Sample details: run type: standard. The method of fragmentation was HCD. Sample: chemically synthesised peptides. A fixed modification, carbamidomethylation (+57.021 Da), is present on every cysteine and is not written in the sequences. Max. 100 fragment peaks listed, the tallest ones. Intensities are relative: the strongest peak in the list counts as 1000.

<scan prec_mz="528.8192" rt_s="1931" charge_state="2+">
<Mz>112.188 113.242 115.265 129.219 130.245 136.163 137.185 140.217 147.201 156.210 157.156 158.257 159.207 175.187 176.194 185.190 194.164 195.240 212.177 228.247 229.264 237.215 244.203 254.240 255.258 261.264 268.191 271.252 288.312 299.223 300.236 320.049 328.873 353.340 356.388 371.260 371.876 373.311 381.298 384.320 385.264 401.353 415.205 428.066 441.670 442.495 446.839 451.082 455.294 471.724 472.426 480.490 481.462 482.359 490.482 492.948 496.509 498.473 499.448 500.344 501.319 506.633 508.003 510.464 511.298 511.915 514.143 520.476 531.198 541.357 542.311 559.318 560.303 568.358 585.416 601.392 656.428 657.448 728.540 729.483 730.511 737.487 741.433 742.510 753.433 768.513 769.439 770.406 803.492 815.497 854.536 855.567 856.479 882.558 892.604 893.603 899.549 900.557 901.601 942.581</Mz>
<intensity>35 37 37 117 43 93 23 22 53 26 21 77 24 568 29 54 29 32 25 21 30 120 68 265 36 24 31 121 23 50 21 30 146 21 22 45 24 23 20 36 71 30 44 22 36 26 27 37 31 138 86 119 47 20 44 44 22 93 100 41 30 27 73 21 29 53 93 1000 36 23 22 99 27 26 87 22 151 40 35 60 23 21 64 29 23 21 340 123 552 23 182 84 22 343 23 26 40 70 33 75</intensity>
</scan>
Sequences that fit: {"PRFASPLLR": 0.75}
Assignments:
* 769.44 = b7
* 803.49 = y7